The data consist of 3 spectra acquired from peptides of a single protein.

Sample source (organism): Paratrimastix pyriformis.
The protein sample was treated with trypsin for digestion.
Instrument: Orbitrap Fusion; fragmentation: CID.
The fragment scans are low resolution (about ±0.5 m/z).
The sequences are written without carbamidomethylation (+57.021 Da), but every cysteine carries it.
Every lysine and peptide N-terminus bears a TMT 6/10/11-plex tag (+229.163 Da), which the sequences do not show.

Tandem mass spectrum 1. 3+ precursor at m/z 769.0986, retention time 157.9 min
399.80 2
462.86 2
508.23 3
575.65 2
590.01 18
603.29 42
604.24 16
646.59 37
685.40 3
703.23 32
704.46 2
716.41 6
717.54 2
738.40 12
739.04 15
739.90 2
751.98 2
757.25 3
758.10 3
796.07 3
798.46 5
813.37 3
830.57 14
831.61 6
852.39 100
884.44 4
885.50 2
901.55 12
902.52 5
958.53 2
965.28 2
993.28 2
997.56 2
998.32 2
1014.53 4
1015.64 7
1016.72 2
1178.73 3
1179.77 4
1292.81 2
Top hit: TGALLLCGYLLANLPTTER
Assignment confidence: almost certain, 99%
Ion assignments:
852.39 b14(2+)
603.29 y5
646.59 b10(2+)
703.23 b11(2+)
590.01 b9(2+)
604.24 y5+i
830.57 y7
738.40 b12(2+)
901.55 y8
1015.64 b8
831.61 y7+i
716.41 y6
902.52 y8+i
798.46 b6
884.44 y8-17
1014.53 y9
1178.73 b9
813.37 y7-17
685.40 b5
1016.72 b8+i
717.54 y6+i
885.50 y8-17+i
958.53 b7

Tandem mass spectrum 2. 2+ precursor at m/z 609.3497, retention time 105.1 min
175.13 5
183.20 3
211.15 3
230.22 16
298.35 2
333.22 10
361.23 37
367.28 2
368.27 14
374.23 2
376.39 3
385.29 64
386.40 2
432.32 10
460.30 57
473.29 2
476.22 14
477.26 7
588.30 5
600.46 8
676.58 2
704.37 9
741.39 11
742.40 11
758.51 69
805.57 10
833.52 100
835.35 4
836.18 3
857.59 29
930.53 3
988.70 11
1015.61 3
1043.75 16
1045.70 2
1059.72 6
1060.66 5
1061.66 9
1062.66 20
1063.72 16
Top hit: MVPFEPIR
Assignment confidence: almost certain, 99%
Ion assignments:
833.52 b5
758.51 y6
385.29 y3
460.30 b2
361.23 b1
857.59 y7
1043.75 b7
368.27 y3-17
741.39 y6-17
805.57 a5
432.32 a2
333.22 a1
704.37 b4
600.46 precursor-18(2+)
175.13 y1
1015.61 a7
930.53 b6
386.40 y3+i
367.28 y3-18

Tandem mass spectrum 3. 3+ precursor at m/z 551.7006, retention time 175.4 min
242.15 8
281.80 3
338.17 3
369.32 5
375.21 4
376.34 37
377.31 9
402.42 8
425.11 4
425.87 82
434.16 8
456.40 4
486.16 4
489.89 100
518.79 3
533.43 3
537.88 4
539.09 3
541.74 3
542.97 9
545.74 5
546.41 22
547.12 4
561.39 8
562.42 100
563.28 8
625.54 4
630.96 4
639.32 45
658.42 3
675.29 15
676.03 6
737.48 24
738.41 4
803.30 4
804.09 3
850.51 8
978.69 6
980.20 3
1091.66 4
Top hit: LLPALLQLWK
Assignment confidence: almost certain, 99%
Ion assignments:
562.42 y2
489.89 b7(2+)
425.87 b6(2+)
639.32 b9(2+)
376.34 y1
737.48 b5
546.41 b8(2+)
675.29 y3
377.31 y1+i
402.42 y4(2+)
850.51 b6
563.28 y2+i
978.69 b7
369.32 b5(2+)
803.30 y4
1091.66 b8
738.41 b5+i
456.40 b2
658.42 y3-17
281.80 y2(2+)
338.17 y3(2+)

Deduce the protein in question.
Uncharacterized protein (PAPYR_7483, A0ABQ8UD57).